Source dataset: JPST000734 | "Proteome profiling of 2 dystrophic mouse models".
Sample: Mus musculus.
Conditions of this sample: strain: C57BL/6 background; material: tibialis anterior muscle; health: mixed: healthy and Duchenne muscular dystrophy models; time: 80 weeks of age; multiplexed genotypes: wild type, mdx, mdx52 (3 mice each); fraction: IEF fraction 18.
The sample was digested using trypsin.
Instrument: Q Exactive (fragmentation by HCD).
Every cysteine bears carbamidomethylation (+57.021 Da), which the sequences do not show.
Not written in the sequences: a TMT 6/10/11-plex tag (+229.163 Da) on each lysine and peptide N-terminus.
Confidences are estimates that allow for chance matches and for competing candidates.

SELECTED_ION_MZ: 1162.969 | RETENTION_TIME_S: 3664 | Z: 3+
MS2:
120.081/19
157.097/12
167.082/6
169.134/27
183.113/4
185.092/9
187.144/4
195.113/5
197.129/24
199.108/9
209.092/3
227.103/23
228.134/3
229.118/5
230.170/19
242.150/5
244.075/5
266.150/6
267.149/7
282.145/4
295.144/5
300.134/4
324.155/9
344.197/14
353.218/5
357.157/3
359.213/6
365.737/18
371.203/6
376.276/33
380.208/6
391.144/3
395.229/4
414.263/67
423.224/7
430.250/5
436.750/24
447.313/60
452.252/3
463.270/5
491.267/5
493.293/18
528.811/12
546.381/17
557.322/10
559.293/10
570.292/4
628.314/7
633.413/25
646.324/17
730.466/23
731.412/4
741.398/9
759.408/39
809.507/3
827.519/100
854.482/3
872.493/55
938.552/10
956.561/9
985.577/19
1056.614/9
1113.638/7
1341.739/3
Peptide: EAESLLLAGVEVPEPVFFCTIEPPSVAK [0.99]
Modifications: only the fixed ones
Theoretical neutral mass: 3485.8773 Da
Share of listed intensity explained: 87%
Bond coverage: 17 of 27
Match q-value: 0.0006
Residues the ladder does not order: V10-E11, V12-I21
Annotation: y6 (827.519), y6²⁺ (414.263), y2 (447.313), b6 (872.493), b5 (759.408), y1 (376.276), VP-CO internal (169.134), y4 (633.413), VP internal (197.129), PE internal (227.103), y5 (730.466), imm(F) (120.081), intact tag (230.170), b7 (985.577), y5²⁺ (365.737), b4 (646.324), y3 (546.381), PVF internal (344.197), GV internal (157.097), y7-H2O (938.552), b3 (559.293), PE-CO internal (199.108), y7 (956.561), b8 (1056.614), b5-H2O (741.398), PS internal (185.092), PEP internal (324.155), b9 (1113.638), FF-CO internal (267.149), b4-H2O (628.314), VPEP internal (423.224), PS-H2O internal (167.082), b1 (359.213), b2 (430.250), VE internal (229.118), LAG internal (242.150), PP internal (195.113), FF internal (295.144), PVFF internal (491.267), a5 (731.412), PEPVF internal (570.292), PPS internal (282.145), AGV internal (228.134), b11 (1341.739), b6-H2O (854.482), PE-H2O internal (209.092), y6-H2O (809.507), PPSVA internal (452.252)